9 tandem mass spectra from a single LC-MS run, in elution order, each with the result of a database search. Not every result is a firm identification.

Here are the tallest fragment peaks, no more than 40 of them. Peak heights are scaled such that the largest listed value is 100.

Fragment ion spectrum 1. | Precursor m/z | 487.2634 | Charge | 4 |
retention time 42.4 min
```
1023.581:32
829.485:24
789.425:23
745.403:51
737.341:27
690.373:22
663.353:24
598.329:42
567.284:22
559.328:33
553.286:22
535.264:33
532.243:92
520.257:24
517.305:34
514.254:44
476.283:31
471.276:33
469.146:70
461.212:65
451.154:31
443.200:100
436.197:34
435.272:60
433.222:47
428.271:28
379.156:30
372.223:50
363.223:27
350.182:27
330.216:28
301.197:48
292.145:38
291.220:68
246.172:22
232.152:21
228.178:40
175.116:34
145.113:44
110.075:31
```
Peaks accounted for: 175.116 [y1 +R]; 476.283 [y4 +STL]; 461.212 [b4]; 532.243 [b5 +A]; 372.223 [y3-NH3]; 443.200 [b4-H2O]
Proposed peptides:
  [iTRAQ4plex]-DGGSAPHK[iTRAQ4plex]VSVM[Oxidation]STLR | 0.90
Molecular formula: C76[13C]6H140N24[15N]2O26S
Precursor mass error: -2.6 ppm
Bond coverage: 4 of 15
Order not shown by the fragments: D1-S4, P6-M12, S13-L15

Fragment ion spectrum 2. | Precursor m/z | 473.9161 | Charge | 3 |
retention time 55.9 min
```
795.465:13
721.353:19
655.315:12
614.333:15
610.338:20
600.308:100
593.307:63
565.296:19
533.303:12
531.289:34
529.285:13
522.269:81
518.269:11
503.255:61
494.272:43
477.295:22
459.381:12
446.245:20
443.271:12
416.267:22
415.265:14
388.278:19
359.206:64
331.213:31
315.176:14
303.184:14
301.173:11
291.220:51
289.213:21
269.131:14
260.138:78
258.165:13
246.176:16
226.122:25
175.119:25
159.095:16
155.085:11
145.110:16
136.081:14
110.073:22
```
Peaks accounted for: 175.119 [y1 +R]; 503.255 [y5]; 600.308 [y6 +P]; 260.138 [b1 +[iTRAQ4plex]-D]; 359.206 [b2 +V]; 522.269 [b3 +Y]; 593.307 [b4 +A]; 721.353 [b5 +Q]; 331.213 [a2]; 494.272 [a3]; 145.110 [cleaved tag]
Proposed peptides:
  [iTRAQ4plex]-DVYAQVPGAAER | 0.99
Molecular formula: C59[13C]3H98N17[15N]O20
Precursor mass error: -0.8 ppm
Bond coverage: 8 of 11
From protein: mannose-1-phosphate guanylyltransferase (DN052_12660, A0A2W1K0Z2)
Order not shown by the fragments: G8-E11

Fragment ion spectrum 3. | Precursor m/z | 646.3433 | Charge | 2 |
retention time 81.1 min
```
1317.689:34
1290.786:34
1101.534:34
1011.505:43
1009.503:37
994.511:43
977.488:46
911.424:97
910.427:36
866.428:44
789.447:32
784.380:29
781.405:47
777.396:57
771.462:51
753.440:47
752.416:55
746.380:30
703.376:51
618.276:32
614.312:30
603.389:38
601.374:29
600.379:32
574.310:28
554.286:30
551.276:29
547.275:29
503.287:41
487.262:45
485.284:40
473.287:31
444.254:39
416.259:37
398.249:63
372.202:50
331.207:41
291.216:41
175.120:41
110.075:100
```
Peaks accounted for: 175.120 [y1 +R]; 503.287 [y4 +TVQ]; 703.376 [y6 +AE]; 866.428 [y7 +Y]; 994.511 [y8 +Q]; 554.286 [y9(2+) +L]; 485.284 [y4-H2O]; 977.488 [y8-NH3]
Proposed peptides:
  [Acetyl]-AALQYAETVQR | 0.90
Molecular formula: C56H90N16O19
Precursor mass error: +11.8 ppm
Bond coverage: 6 of 10
From protein: Acireductone dioxygenase (mtnD, A0A2W1K832)
Order not shown by the fragments: A1-A2, A6-E7, T8-Q10

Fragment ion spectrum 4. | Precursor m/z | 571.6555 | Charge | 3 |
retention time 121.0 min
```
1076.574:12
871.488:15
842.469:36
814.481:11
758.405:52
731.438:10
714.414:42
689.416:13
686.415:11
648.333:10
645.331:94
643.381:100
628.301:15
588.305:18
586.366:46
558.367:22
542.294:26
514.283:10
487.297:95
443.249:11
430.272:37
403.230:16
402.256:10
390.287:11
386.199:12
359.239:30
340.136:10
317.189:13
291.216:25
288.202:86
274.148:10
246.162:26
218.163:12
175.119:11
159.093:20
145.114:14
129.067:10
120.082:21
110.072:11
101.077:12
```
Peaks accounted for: 175.119 [y1 +R]; 288.202 [y2 +L]; 403.230 [y3 +D]; 588.305 [y6 +GGA]; 645.331 [y7 +G]; 758.405 [y8 +L]; 871.488 [y9 +I]; 359.239 [b2 +[iTRAQ4plex]-TL]; 430.272 [b3 +A]; 487.297 [b4 +G]; 586.366 [b5 +V]; 643.381 [b6 +G]; 714.414 [b7 +A]; 842.469 [b8 +Q]; 386.199 [y3-NH3]; 628.301 [y7-NH3]; 218.163 [a1]; 558.367 [a5]; 814.481 [a8]; 129.067 [int AG]
Proposed peptides:
  [iTRAQ4plex]-TLAGVGAQILGGGADLR | 0.99
Molecular formula: C71[13C]3H129N22[15N]O23
Precursor mass error: -14.9 ppm
Bond coverage: 13 of 16
From protein: Outer membrane protein assembly factor BamC (DN052_08340, A0A2W1K378)
Order not shown by the fragments: T1-L2, G12-A14

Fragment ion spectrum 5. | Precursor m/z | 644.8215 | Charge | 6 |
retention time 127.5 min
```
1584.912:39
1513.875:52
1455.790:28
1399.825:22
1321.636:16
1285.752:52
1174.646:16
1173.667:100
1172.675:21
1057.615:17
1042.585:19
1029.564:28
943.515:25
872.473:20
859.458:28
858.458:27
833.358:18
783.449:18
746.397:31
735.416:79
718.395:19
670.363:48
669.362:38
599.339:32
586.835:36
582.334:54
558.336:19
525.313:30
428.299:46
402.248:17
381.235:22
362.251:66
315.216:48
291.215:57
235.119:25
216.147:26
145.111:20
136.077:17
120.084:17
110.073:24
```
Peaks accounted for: 402.248 [y3 +QVR]; 735.416 [y6 +PHV]; 872.473 [y7 +H]; 943.515 [y8 +A]; 1042.585 [y9 +V]; 381.235 [b2 +[iTRAQ4plex]-VH]; 599.339 [b4 +FA]; 746.397 [b5 +F]; 1321.636 [b11]; 718.395 [y6-NH3]; 110.073 [imm. H]; 120.084 [imm. F]
Proposed peptides:
  [iTRAQ4plex]-VHFAFNSGAMDAQAQQIAAQNAQFMVAHPHVQVR | 0.90
Molecular formula: C167[13C]3H259N52[15N]O47S2
Precursor mass error: -4.3 ppm
Bond coverage: 9 of 33
From protein: Peptidoglycan-associated lipoprotein (pal, A0A2W1KF99)
Order not shown by the fragments: V1-H2, F3-A4, N6-D11, A12-M25, P29-V31, Q32-R34
Probably co-isolated: [iTRAQ4plex]-AVIVEK[iTRAQ4plex]EDILGGAPIISGYAK[iTRAQ4plex] (4+), giving 291.215 [y1]; 362.251 [y2]; 428.299 [b3]; 525.313 [y3]; 582.334 [y4]; 669.362 [y5]; 1172.675 [b8]; 1285.752 [b9]

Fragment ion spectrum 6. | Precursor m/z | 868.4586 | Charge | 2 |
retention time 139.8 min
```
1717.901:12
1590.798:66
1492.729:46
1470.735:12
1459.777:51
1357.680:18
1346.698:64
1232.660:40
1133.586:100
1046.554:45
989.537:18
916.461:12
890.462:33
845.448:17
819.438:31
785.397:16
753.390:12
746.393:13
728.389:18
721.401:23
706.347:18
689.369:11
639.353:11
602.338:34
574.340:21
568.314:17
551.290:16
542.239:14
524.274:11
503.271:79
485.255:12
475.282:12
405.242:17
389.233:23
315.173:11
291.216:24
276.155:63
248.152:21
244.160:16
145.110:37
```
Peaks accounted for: 706.347 [y6]; 819.438 [y7 +L]; 890.462 [y8 +A]; 989.537 [y9 +V]; 1046.554 [y10 +G]; 1133.586 [y11 +S]; 1232.660 [y12 +V]; 1346.698 [y13 +N]; 389.233 [b2 +[iTRAQ4plex]-MI]; 503.271 [b3 +N]; 602.338 [b4 +V]; 689.369 [b5 +S]; 746.393 [b6 +G]; 845.448 [b7 +V]; 1459.777 [b13]; 721.401 [y14-H2O(2+)]; 485.255 [b3-H2O]; 728.389 [b6-H2O]; 248.152 [a1]; 475.282 [a3]
Proposed peptides:
  [iTRAQ4plex]-MINVSGVALGMIETR picked at isotope +1 | 0.90
Molecular formula: C71[13C]3H131N20[15N]O22S2
Bond coverage: 9 of 14
Order not shown by the fragments: M1-I2, G10-E13, T14-R15

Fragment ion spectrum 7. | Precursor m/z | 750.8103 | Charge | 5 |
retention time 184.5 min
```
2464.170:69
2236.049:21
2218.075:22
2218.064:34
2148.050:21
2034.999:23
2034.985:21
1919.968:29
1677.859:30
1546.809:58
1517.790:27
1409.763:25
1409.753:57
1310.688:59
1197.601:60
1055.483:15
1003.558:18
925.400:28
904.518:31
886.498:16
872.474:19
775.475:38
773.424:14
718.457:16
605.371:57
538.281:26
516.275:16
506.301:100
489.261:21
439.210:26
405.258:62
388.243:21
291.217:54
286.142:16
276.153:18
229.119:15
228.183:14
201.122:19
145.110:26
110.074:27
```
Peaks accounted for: 291.217 [y1 +K[iTRAQ4plex]]; 405.258 [y2 +N]; 506.301 [y3 +T]; 605.371 [y4 +V]; 718.457 [y5 +L]; 775.475 [y6 +G]; 388.243 [y6(2+)]; 904.518 [y7 +E]; 276.153 [b1 +[iTRAQ4plex]-M]; 439.210 [b2 +Y]; 538.281 [b3 +V]; 925.400 [b7]; 1197.601 [b8 +K[iTRAQ4plex]]; 1310.688 [b9 +I]; 1409.763 [b10 +V]; 1546.809 [b11 +H]; 516.275 [b11(3+)]; 1677.859 [b12 +M]; 1919.968 [b14 +IE]; 2034.999 [b15 +D]; 2236.049 [b17 +NS]; 2464.170 [b19 +ID]; 886.498 [y7-H2O]; 2218.075 [b17-H2O]; 201.122 [int SI]; 229.119 [int ID]; 110.074 [imm. H]; 145.110 [cleaved tag]
Proposed peptides:
  [iTRAQ4plex]-MYVGNTDK[iTRAQ4plex]IVHMIEDNSIDLGLVEGLVTNK[iTRAQ4plex] | 0.90
Molecular formula: C156[13C]9H273N40[15N]3O51S2
Precursor mass error: +10.8 ppm
Bond coverage: 20 of 29
From protein: LysR family transcriptional regulator (DN052_09010, A0A2W1KMQ3)
Order not shown by the fragments: G4-D7, I13-E14, N16-S17, I18-D19, L20-V23

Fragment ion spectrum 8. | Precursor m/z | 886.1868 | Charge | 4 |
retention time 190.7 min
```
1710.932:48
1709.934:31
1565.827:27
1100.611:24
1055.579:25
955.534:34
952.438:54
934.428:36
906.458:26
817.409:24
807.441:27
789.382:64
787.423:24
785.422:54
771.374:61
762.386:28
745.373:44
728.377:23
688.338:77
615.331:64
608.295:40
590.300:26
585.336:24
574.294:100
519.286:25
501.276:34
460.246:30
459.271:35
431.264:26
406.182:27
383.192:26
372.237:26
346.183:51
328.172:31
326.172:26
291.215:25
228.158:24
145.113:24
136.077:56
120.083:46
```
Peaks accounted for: 346.183 [b3 +[iTRAQ4plex]-GGS]; 459.271 [b4 +I]; 574.294 [b5 +D]; 688.338 [b6 +N]; 789.382 [b7 +T]; 952.438 [b8 +Y]; 328.172 [b3-H2O]; 771.374 [b7-H2O]; 934.428 [b8-H2O]; 120.083 [imm. F]; 136.077 [imm. Y]
Proposed peptides:
  [iTRAQ4plex]-GGSIDNTYPGPNGLAPINGVAYNTLMLQFQAGF | 0.60

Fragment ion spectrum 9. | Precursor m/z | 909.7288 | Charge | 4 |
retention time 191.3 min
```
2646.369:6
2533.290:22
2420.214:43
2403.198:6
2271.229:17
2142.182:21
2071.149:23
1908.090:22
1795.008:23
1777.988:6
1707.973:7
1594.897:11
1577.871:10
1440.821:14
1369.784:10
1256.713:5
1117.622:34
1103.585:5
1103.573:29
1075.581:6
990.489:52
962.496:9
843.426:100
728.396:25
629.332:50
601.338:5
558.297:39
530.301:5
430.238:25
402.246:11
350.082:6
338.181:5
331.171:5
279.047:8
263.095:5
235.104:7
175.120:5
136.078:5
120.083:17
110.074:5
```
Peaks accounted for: 175.120 [y1 +R]; 1117.622 [y10]; 1594.897 [y14]; 1707.973 [y15 +L]; 1795.008 [y16 +S]; 1908.090 [y17 +I]; 2071.149 [y18 +Y]; 2142.182 [y19 +A]; 2271.229 [y20 +E]; 2420.214 [y21 +C[Methylthio]]; 2533.290 [y22 +L]; 2646.369 [y23 +L]; 331.171 [b2 +[iTRAQ4plex]-EG]; 430.238 [b3 +V]; 558.297 [b4 +Q]; 629.332 [b5 +A]; 728.396 [b6 +V]; 843.426 [b7 +D]; 990.489 [b8 +F]; 1103.585 [b9 +L]; 1256.713 [y11-NH3]; 1369.784 [y12-NH3]; 1440.821 [y13-NH3]; 1577.871 [y14-NH3]; 1777.988 [y16-NH3]; 2403.198 [y21-NH3]; 402.246 [a3]; 530.301 [a4]; 601.338 [a5]; 962.496 [a8]; 1075.581 [a9]; 235.104 [int AY]; 350.082 [int C[Methylthio]EA]; 110.074 [imm. H]; 120.083 [imm. F]; 136.078 [imm. Y]
Proposed peptides:
  [iTRAQ4plex]-EGVQAVDFLLC[Methylthio]EAYISLHALRPSLTAVQFVR | 0.99
Molecular formula: C162[13C]3H263N42[15N]O45S2
Precursor mass error: -7.3 ppm
Bond coverage: 18 of 30
From protein: Uncharacterized protein (DN052_07885, A0A2W1K320)
Order not shown by the fragments: E1-G2, H18-R21, P22-V30

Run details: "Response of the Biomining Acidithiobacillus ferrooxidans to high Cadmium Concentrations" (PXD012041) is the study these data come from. The sample was prepared from Acidithiobacillus ferrooxidans ATCC 53993. Cells washed, sonicated; proteins precipitated, reduced (TCEP), alkylated (MMTS), trypsin-digested, iTRAQ 4-plex labelled (114 control, 115 adapted 100 mM CdSO4, 116 75 mM CdSO4 shock), pooled; nanoLC C18 250 min gradient, TripleTOF 5600 IDA. Experimental condition: strain: ATCC 53993; material: cells; itraq mix: control (114), adapted to 100 mM CdSO4 (115), 60 min shock in 75 mM CdSO4 (116). enzyme=trypsin. Acquisition instrument: TripleTOF 5600.